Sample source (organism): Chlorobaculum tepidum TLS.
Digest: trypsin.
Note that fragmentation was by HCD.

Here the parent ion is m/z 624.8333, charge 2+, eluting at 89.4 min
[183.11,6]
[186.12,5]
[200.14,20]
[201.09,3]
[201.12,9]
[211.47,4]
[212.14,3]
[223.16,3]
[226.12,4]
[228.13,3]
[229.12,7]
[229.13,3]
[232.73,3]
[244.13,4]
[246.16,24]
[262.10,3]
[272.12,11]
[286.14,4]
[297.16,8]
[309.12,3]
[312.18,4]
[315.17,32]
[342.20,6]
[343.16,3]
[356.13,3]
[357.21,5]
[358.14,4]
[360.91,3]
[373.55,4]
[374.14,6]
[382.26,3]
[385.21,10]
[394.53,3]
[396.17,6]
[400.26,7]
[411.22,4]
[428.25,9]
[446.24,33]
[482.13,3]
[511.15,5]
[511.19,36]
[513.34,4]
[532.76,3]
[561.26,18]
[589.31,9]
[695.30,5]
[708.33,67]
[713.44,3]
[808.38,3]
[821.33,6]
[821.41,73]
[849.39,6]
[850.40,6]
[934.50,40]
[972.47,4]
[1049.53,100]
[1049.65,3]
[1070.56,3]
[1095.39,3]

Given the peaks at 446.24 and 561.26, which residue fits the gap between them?
Gap: 115.02 | Match: aspartate (D) | Residue mass: 115.03

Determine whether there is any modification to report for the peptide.
No, none.

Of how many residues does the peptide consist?
It has 11 residues.

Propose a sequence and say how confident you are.
AKDILFDAEAR
How sure: 99%

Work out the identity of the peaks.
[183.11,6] b2-NH3
[186.12,5] n/a
[200.14,20] b2
[201.09,3] AE internal
[201.12,9] DI-CO internal
[211.47,4] n/a
[212.14,3] n/a
[223.16,3] n/a
[226.12,4] n/a
[228.13,3] n/a
[229.12,7] DI internal
[229.13,3] y2-NH3
[232.73,3] n/a
[244.13,4] KD internal
[246.16,24] y2
[262.10,3] n/a
[272.12,11] AEA internal
[286.14,4] n/a
[297.16,8] b3-H2O
[309.12,3] n/a
[312.18,4] n/a
[315.17,32] b3
[342.20,6] DIL internal
[343.16,3] n/a
[356.13,3] n/a
[357.21,5] KDI internal
[358.14,4] n/a
[360.91,3] n/a
[373.55,4] n/a
[374.14,6] n/a
[382.26,3] n/a
[385.21,10] n/a
[394.53,3] n/a
[396.17,6] n/a
[400.26,7] a4
[411.22,4] b4-NH3
[428.25,9] b4
[446.24,33] y4
[482.13,3] n/a
[511.15,5] n/a
[511.19,36] n/a
[513.34,4] n/a
[532.76,3] n/a
[561.26,18] y5
[589.31,9] y10++
[695.30,5] n/a
[708.33,67] y6
[713.44,3] n/a
[808.38,3] n/a
[821.33,6] n/a
[821.41,73] y7
[849.39,6] n/a
[850.40,6] n/a
[934.50,40] y8
[972.47,4] n/a
[1049.53,100] y9
[1049.65,3] n/a
[1070.56,3] n/a
[1095.39,3] n/a

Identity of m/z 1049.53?
The ion y9 accounts for m/z 1049.53: the last 9 residues (DILFDAEAR), charge 1+.

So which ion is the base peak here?
At m/z 1049.53: y9, corresponding to the last 9 residues (DILFDAEAR), charge 1+.

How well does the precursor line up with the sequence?
The calculated m/z is 624.8328, so the error is +0.8 ppm.

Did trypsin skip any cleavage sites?
Missed cleavage count: 1; located after K2.